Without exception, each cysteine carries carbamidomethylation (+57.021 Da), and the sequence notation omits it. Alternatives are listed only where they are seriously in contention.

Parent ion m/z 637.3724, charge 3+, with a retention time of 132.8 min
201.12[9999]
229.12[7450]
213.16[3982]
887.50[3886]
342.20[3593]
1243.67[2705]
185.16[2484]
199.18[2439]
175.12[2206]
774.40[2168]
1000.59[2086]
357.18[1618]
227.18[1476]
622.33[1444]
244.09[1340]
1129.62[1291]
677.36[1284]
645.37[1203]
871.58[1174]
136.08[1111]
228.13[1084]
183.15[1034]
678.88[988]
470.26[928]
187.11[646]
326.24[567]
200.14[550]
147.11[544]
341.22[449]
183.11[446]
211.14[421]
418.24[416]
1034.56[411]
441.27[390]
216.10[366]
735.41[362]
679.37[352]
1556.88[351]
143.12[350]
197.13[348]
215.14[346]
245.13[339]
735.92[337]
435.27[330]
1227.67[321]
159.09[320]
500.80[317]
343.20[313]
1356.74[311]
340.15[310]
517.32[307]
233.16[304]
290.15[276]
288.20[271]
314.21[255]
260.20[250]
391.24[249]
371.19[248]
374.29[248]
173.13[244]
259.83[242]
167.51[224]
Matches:
1) DLLVLLNEILEQVKDR	99%
Mods: none | Formula: C85H148N22O27 | Theoretical neutral mass: 1909.0884 Da | Error: +3.6 ppm | Bond coverage: 13 of 15 | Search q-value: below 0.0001 | Protein: Condensin complex subunit 3 (NCAPG, Q9BPX3) | Position in protein: 866-881 | Precursor neutral mass: 1909.095 Da
Peak labels:
175.12: y1
290.15: y2
418.24: y3
645.37: y5
774.40: y6
887.50: y7
1000.59: y8
500.80: y8++
1129.62: y9
1243.67: y10
622.33: y10++
1356.74: y11
678.88: y11++
735.41: y12++
229.12: b2
342.20: b3
441.27: b4
201.12: a2
314.21: a3
185.16: internal-LV-CO
199.18: internal-LL-CO
200.14: internal-LN-CO
213.16: internal-LV
216.10: internal-NE-CO
227.18: internal-LL
228.13: internal-LN
244.09: internal-NE
326.24: internal-LLV
341.22: internal-LLN
343.20: internal-VKD
357.18: internal-LNE
371.19: internal-LEQ

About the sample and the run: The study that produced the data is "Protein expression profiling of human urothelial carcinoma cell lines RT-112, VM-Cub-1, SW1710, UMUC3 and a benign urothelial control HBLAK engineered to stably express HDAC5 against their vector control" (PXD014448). Sample source (organism): Homo sapiens. The sample: strain: UM-UC-3; material: cultured cells; genotype: empty vector control; health: urothelial carcinoma; medium: DMEM GlutaMAX with 10% fetal calf serum. Digest: trypsin. The mass spectrometer used was Q Exactive, with HCD as the fragmentation method.